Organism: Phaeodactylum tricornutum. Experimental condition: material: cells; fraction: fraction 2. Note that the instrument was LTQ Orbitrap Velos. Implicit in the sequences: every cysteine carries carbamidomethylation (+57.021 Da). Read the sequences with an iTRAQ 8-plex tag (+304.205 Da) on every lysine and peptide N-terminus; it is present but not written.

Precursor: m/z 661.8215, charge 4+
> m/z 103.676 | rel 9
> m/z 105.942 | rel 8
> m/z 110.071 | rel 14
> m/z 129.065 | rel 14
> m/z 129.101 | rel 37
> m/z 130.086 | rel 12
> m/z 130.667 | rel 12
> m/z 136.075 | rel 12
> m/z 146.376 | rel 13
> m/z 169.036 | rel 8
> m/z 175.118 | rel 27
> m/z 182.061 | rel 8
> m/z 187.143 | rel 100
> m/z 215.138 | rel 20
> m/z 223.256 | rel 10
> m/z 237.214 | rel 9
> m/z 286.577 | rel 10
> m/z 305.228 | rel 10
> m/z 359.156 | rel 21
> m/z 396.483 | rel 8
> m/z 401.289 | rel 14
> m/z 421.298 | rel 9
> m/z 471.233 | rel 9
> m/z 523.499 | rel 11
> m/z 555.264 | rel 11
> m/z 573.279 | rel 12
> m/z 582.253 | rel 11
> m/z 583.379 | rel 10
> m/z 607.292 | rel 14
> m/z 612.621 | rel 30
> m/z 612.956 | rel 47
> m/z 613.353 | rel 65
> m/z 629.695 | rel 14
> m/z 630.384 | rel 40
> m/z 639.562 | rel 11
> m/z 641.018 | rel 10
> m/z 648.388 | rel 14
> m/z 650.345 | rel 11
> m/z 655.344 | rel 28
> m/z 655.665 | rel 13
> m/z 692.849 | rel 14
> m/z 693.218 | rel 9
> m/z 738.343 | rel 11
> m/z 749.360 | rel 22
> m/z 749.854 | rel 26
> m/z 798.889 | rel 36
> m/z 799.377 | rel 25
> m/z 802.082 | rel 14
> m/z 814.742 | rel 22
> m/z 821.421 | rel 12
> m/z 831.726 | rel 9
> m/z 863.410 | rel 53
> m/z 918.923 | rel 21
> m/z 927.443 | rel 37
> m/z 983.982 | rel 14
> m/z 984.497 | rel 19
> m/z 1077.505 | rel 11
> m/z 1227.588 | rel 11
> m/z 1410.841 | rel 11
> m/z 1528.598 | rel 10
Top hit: none found
Measured neutral mass: 2643.257 Da